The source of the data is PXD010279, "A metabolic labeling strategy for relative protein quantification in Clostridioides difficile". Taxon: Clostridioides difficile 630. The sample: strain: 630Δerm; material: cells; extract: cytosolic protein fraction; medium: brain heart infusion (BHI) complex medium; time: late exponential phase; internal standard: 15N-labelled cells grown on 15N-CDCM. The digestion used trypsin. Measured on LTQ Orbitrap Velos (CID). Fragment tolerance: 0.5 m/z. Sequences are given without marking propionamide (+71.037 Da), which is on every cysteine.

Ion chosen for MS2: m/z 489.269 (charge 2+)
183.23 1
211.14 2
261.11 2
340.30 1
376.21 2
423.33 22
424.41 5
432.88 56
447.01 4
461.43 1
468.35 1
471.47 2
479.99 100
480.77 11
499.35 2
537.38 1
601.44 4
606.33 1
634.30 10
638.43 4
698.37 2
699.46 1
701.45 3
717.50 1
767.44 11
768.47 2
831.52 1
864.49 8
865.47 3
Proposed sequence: LPETYLNK
Certainty: 0.99
Bonds covered: 5 of 7; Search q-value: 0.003; Protein match: Trehalose-6-phosphate hydrolase (treA, Q184S7); Species: Clostridioides difficile; Measured neutral mass: 976.523 Da
Labelled peaks: 638.43 y5, 767.44 y6, 864.49 y7, 432.88 y7²⁺, 340.30 b3, 717.50 b6, 831.52 b7, 423.33 b4-H2O, 183.23 a2, 479.99 prec-H2O²⁺, 424.41 b4-H2O 13C, 768.47 y6 13C, 865.47 y7 13C